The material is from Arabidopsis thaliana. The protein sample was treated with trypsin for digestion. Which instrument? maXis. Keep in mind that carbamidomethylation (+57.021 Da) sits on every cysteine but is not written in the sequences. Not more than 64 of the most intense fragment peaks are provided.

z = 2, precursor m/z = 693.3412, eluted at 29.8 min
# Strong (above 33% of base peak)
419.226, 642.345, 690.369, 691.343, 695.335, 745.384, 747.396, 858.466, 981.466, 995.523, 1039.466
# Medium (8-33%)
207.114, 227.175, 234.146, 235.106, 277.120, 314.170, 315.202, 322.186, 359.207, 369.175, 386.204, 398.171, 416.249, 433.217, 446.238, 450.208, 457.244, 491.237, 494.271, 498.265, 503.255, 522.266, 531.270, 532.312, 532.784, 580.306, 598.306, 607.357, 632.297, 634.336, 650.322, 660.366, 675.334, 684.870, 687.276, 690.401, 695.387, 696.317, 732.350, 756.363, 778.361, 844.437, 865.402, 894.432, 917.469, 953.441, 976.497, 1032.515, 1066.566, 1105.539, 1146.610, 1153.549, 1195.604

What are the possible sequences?
LGSFSM[Oxidation]SQLGQSK - 99%

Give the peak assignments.
234.146  y2
419.226  y4
532.312  y5
660.366  y6
747.396  y7
894.432  y8
981.466  y9
491.237  y9²⁺
642.345  y6-H2O
917.469  y9-CH4SO

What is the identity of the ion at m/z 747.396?
The identity of the m/z 747.396 peak is y7: the last 7 residues (SQLGQSK), charge 1+.

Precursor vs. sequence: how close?
Calc. m/z 693.3401, error +1.6 ppm.